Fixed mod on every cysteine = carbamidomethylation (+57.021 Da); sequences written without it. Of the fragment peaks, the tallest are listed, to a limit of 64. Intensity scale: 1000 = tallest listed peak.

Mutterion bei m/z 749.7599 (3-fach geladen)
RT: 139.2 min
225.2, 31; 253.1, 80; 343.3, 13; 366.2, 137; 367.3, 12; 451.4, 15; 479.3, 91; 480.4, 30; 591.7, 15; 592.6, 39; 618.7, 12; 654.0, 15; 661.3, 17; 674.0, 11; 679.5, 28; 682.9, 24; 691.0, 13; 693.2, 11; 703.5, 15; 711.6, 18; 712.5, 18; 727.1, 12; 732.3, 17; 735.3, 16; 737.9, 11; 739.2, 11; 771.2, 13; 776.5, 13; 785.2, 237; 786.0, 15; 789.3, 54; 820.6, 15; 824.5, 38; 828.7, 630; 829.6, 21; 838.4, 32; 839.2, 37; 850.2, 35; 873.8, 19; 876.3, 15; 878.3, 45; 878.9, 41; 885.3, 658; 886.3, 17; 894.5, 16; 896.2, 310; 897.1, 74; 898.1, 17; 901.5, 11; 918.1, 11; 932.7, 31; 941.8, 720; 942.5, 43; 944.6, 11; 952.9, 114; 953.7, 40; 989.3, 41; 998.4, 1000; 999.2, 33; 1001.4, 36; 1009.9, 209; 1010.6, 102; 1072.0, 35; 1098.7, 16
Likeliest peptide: [+26.0157]-LLIILSPSGAYYGGETLKPTK
Confidence: 35%
Observed mass: 2246.258 Da
Fragment ions: {"225.2": "a2", "253.1": "b2", "366.2": "b3", "367.3": "b3 M+1", "479.3": "b4", "480.4": "b4 M+1", "679.5": "b6", "785.2": "y15^2", "828.7": "y16^2", "878.9": "b17-18^2", "885.3": "y17^2", "941.8": "y18^2", "998.4": "y19^2"}

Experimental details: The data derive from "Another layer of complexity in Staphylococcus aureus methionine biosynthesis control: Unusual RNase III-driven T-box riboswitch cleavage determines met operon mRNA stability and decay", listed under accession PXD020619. The sample analysed here came from Staphylococcus aureus subsp. aureus str. Newman. Digestion of the proteins employed trypsin. Method used for fragmentation: CID. MS2 resolution: low (0.5 m/z tolerance).